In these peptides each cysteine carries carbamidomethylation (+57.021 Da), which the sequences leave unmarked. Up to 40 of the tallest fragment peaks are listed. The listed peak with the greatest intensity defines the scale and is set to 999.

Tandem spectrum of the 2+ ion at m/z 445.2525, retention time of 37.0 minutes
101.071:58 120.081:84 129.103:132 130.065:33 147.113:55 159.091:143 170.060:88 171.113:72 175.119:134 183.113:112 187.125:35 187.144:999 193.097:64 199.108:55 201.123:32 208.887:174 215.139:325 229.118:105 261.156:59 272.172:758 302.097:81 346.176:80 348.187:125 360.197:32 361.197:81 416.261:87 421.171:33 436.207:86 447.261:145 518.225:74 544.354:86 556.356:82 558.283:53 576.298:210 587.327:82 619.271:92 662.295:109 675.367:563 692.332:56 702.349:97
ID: TLVEVSNK
Conf.: 0.99
Other candidates: nothing close
Modified residues: none; Formula: C38H68N10O14; Explained intensity: 49%; Bond coverage: 6 of 7; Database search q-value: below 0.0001; Protein match: Peptide ABC transporter substrate-binding protein (BSQ49_00740, A0A3S6QRY7); Precursor neutral mass: 888.490 Da; Order not shown by the fragments: T1-L2
Matched peaks: 187.144 a2, 675.367 y6, 215.139 b2, 576.298 y5, 447.261 y4, 129.103 y1-H2O, 348.187 y3, 229.118 int(VE), 261.156 y2, 147.113 y1, 558.283 y5-H2O, 201.123 int(VE-CO)

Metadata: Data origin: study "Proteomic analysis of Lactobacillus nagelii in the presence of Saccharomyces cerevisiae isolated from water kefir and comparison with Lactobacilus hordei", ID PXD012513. Conditions of this sample: organism: Liquorilactobacillus hordei; strain: TMW 1.1822; material: whole culture cells; treatment: none (single culture); time: 10 hour; medium: water kefir medium. Digestion protease: trypsin. Acquisition: HCD on Q Exactive HF.